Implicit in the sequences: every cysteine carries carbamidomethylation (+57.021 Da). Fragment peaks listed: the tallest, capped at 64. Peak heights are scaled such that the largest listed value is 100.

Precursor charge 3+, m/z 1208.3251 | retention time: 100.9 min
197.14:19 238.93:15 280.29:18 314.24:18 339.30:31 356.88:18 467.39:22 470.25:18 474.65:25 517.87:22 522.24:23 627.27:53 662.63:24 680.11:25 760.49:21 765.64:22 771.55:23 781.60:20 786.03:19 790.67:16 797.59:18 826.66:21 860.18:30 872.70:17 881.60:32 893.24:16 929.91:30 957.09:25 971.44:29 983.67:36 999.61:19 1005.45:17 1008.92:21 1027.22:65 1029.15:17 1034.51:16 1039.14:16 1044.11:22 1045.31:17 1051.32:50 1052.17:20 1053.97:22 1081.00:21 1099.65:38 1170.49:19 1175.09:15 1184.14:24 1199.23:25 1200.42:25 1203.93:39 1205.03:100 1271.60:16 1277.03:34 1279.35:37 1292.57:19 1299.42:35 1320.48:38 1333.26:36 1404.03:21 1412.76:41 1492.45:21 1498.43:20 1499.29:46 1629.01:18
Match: VPISMVTAALSGEITVPVIDGSQTQVRIPAGTQTGK via the M+1 peak
Confidence in the match: medium, 75%
Also possible: another sequence or form (very low, 25%)
Observed mass: 3621.953 Da (M+1 peak)
Peak identities: 1629.01 y16, 1027.22 y20(2+), 1277.03 y25(2+), 1320.48 y26(2+), 1412.76 y28(2+), 1498.43 y30(2+), 197.14 b2, 627.27 b6, 983.67 b10, 872.70 y17(2+) or y9, 1184.14 b24(2+) or y23(2+)

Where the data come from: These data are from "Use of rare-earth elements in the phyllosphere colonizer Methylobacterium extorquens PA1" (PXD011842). Organism(s): Methylorubrum extorquens PA1. Protein digestion was performed with trypsin. These are HCD spectra acquired on Orbitrap Fusion. MS2 resolution: low (0.5 m/z tolerance).